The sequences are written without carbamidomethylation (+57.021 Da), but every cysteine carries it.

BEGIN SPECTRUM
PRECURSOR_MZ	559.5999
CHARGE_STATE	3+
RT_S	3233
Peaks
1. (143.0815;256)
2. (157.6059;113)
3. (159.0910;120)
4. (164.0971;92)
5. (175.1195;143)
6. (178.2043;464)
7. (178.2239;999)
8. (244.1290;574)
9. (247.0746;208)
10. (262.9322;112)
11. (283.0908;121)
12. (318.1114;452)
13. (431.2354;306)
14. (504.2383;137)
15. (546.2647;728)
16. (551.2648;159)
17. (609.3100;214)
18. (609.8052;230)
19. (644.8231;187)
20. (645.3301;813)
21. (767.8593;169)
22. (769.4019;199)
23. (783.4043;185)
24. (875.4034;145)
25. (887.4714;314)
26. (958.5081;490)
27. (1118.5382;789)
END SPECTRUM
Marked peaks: y1 +R (175.1195), y4 +AAN (431.2354), y5 +D (546.2647), y6 +V (645.3301), y7 +K[+114.0429] (887.4714), y8 +A (958.5081), y9 +C (1118.5382), y10++ +V (609.3100), y11++ +A (644.8231), y13++ +MD (767.8593), b2 +AA (143.0815), y9-NH3++ (551.2648), MD internal (247.0746), AMD internal (318.1114)
Proposed sequence: AAMDAVCAK[+114.0429]VDAANR
Conf.: 99%
Modified residues: a diglycine remnant of ubiquitin on K9
Chemical formula: C66H113N23O24S2
Calculated monoisotopic mass: 1675.7770 Da
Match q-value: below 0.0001
Neutral mass: 1675.778 Da

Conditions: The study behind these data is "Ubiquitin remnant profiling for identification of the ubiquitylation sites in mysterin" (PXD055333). Species sampled: Homo sapiens. Proteolytic enzyme: trypsin. The spectra come from Orbitrap Fusion Lumos, and fragmentation was by HCD.